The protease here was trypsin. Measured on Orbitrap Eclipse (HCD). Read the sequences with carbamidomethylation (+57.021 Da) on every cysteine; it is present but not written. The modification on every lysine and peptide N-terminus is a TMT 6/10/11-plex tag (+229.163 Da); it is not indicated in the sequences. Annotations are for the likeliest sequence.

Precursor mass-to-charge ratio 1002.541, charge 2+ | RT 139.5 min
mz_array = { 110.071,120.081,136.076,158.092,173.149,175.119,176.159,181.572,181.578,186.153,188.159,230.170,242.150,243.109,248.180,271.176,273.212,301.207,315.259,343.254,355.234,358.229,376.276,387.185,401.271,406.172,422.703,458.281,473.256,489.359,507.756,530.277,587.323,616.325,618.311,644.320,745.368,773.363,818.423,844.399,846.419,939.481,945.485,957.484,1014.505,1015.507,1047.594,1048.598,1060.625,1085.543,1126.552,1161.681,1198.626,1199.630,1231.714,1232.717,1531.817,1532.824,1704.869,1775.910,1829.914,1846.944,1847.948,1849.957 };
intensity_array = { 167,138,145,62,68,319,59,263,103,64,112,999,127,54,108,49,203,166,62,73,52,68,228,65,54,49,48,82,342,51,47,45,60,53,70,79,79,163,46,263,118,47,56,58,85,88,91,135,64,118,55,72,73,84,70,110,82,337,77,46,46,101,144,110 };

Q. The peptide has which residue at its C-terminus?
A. Arginine, R.

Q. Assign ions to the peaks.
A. y1 +R at 175.12, y9 at 1047.59, y11 +AI at 1231.71, y14 +GNE at 1531.82, b1 +A at 301.21, b2 +G at 358.23, b3 +D at 473.26, b4 +G at 530.28, b5 +N at 644.32, b6 +E at 773.36, b7 +A at 844.40, b8 +I at 957.48, b9 +G at 1014.51, b10 +A at 1085.54, b11 +L at 1198.63, y1-NH3 at 158.09, y2-NH3 at 271.18, b8-H2O at 939.48, a1 at 273.21, a5 at 616.33, a6 at 745.37, internal-AIG at 242.15, internal-LIQ at 355.23, internal-QNY at 406.17, immonium Y at 136.08, cleaved tag at 230.17, b9 13C at 1015.51, b11 13C at 1199.63

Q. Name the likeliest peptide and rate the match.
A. AGDGNEAIGALIQNYIR (0.99)

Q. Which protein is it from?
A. Kinesin-like protein KIF21B (Kif21b, Q9QXL1), residues 468 to 484.

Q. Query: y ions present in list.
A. y1, y9, y11 and y14.